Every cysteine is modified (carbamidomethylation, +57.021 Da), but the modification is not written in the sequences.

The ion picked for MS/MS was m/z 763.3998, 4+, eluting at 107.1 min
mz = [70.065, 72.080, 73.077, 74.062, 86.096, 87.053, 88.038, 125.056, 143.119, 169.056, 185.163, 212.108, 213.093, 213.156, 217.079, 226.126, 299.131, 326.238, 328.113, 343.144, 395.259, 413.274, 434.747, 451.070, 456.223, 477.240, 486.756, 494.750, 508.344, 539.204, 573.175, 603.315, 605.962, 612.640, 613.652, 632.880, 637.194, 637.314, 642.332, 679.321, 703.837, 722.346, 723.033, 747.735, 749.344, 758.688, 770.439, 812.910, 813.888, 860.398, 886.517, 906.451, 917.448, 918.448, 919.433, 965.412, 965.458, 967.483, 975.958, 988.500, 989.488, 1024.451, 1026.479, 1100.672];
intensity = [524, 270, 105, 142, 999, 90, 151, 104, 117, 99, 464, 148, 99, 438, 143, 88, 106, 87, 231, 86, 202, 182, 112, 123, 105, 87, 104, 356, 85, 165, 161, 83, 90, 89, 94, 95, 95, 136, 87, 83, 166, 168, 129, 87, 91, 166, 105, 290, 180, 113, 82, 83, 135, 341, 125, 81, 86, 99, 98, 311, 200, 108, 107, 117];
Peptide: VLLSICSLLTDPNPDDPLVPEIAHMYK (prob. 0.90)
Modifications: only the fixed ones
Chemical formula: C137H220N32O42S2
Precursor mass error: +6.4 ppm
Share of listed intensity explained: 57%
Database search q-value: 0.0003
Observed mass: 3049.570 Da
Fragment matches: imm. P 70.07; imm. V 72.08; imm. L/I 86.10; imm. D 88.04; a2+ 185.16; b2+ 213.16; int. TD 217.08; b3+ 326.24; int. PDD 328.11; b4-H2O+ 395.26; b4+ 413.27; y8++ 494.75; b5-H2O+ 508.34; int. PNPDD 539.20; y16+++ 612.64; int. PDDPLV 637.31; int. PEIAHM 679.32; y19+++ 722.35; y14++ 812.91; b8+ 886.52; y16++ 918.45; y17++ 975.96; y8+ 988.50; y18++ 1026.48

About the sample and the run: The sample originates from Morus alba. The sample: material: suspension culture cells; extract: total protein, phenol extraction, tryptic digest; treatment: control (unelicited); time: 72 h. Proteolysis was carried out with trypsin. Note that the data were acquired on 6550 iFunnel Q-TOF LC/MS with CID fragmentation.